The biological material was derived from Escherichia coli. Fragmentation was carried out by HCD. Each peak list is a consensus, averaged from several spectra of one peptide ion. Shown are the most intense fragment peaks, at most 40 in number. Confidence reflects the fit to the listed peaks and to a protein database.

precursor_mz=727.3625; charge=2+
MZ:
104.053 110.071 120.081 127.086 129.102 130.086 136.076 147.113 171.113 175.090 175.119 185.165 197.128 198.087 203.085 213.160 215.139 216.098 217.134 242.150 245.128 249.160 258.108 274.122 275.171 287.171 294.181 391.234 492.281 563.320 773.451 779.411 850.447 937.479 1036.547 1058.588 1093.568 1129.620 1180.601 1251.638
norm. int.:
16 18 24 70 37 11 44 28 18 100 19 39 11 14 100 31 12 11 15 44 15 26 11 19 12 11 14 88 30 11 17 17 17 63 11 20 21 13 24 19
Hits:
* AMASGVSACLATPFK, confident, 99%
PTMs: none
Chemical formula: C63H104N16O19S2
Calculated mass: 1452.7105 Da
Bond coverage: 12 of 14
Taxon: Escherichia coli
Order taken from the database: A1-M2, C9-L10
Marked peaks:
ion	m/z
y1	147.11
y2	294.18
y3	391.23
y4	492.28
y5	563.32
y7	779.41
y8	850.45
y9	937.48
y10	1036.55
y11	1093.57
y12	1180.60
y13	1251.64
b2	203.09
b3	274.12
y1-H2O	129.10
y1-NH3	130.09
a2	175.09
internal ASG-H2O	198.09
internal ASG	216.10
internal PF-CO	217.13
internal PF	245.13
M immonium	104.05
F immonium	120.08